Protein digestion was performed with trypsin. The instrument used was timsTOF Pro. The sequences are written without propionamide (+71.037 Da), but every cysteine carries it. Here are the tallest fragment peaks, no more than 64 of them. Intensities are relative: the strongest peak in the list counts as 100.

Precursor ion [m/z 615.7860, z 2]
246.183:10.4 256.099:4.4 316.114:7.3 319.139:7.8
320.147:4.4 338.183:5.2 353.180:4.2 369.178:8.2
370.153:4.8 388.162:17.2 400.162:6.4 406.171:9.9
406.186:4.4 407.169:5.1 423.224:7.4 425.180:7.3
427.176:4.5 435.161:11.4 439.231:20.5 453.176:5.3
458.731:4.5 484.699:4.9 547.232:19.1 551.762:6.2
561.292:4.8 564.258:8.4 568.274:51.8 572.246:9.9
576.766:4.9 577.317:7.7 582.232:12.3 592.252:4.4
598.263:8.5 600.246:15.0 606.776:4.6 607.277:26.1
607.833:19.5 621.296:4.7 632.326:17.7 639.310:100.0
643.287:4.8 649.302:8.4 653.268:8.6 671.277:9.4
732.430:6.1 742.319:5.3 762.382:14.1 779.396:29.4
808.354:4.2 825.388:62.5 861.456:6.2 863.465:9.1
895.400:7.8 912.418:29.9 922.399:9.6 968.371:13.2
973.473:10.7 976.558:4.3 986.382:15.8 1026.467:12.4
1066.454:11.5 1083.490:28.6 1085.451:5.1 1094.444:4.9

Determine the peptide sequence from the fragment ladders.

Taking the precursor at m/z 615.7860 with its charge of 2+, we get a neutral mass of 1229.557 Da.

y ladder (C-terminus first), start = water + proton (19.018):
y2 338.183: +319.165 = a gap that may be R + Y (this step gives no order)
y3 439.231: +101.048 = T
y4 568.274: +129.043 = E
y5 639.310: +71.036 = A
y6 825.388: +186.078 = W
y7 912.418: +87.030 = S
y8 1026.467: +114.049 = N
y9 1083.490: +57.023 = G
Final y -> MH+: 147.07 = F

For the b series, read from the N-terminus and start from a proton (1.007):
b? 319.139: +318.132 = unidentified residues
b? 406.171: +87.032 = S
b? 592.252: +186.081 = W

Result: FGNSWAET<gap 319.165>, incomplete where a mass is shown.

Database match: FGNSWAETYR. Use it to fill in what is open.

319.165 = YR (calculated 319.164)
Peptide mass: 1229.547 Da (calculated).

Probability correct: 99%
Fragment assignments:
- b3, 319.139
- y2, 338.183
- b4-H2O, 388.162
- b4, 406.171
- y3, 439.231
- a5, 564.258
- y4, 568.274
- b5, 592.252
- parent-H2O²⁺, 606.776
- y5-H2O, 621.296
- y5, 639.310
- y6-NH3, 808.354
- y6, 825.388
- y7-NH3, 895.400
- y7, 912.418
- y8, 1026.467
- y9-NH3, 1066.454
- y9, 1083.490